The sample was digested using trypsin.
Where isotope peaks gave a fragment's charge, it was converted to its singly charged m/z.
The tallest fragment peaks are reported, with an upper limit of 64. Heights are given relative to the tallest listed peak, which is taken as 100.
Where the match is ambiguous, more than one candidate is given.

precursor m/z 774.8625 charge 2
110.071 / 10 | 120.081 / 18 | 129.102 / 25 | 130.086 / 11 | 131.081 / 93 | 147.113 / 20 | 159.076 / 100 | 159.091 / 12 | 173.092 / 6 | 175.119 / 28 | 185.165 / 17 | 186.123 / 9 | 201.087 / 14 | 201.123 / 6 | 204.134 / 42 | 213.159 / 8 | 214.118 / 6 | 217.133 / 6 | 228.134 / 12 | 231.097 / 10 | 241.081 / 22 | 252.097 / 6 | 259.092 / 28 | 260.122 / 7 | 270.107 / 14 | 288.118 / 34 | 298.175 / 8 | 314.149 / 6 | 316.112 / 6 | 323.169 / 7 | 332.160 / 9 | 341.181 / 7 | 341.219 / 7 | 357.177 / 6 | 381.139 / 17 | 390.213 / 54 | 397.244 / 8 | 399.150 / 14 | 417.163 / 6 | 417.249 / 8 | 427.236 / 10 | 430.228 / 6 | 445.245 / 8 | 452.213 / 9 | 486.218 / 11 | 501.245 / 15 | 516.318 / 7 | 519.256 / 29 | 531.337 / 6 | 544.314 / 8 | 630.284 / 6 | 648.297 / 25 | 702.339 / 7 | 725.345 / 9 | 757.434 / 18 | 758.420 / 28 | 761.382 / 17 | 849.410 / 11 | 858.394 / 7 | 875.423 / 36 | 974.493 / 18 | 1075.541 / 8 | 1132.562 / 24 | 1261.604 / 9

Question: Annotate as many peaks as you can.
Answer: 147.113 -> y1; 204.134 -> y2; 390.213 -> y3; 519.256 -> y4; 648.297 -> y5; 761.382 -> y6; 875.423 -> y7; 974.493 -> y8; 1075.541 -> y9; 1132.562 -> y10; 1261.604 -> y11; 159.076 -> b2; 288.118 -> b3; 417.163 -> b4; 129.102 -> y1-H2O; 130.086 -> y1-NH3; 186.123 -> y2-H2O; 501.245 -> y4-H2O; 630.284 -> y5-H2O; 858.394 -> y7-NH3; 270.107 -> b3-H2O; 399.150 -> b4-H2O; 131.081 -> a2; 260.122 -> a3; 173.092 -> internal AE-CO; 201.087 -> internal AE; 201.123 -> internal TV; 214.118 -> internal VN; 228.134 -> internal NL; 231.097 -> internal EE-CO; 241.081 -> internal EE-H2O; 259.092 -> internal EE; 316.112 -> internal EEG; 357.177 -> internal NLE; 486.218 -> internal NLEE; 159.091 -> immonium W

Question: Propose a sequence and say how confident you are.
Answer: SAEEGTVNLEEWGK
Confidence: 99%

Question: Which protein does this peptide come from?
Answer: dynamin GTPase (LOC118263432, A0A9R0EG56, Spodoptera frugiperda), residues 79 to 92.

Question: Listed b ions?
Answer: b2, b3 and b4.

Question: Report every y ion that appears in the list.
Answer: y1, y2, y3, y4, y5, y6, y7, y8, y9, y10 and y11.

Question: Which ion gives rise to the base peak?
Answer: You are looking at b2 at m/z 159.076, which corresponds to the first 2 residues (SA), charge 1+.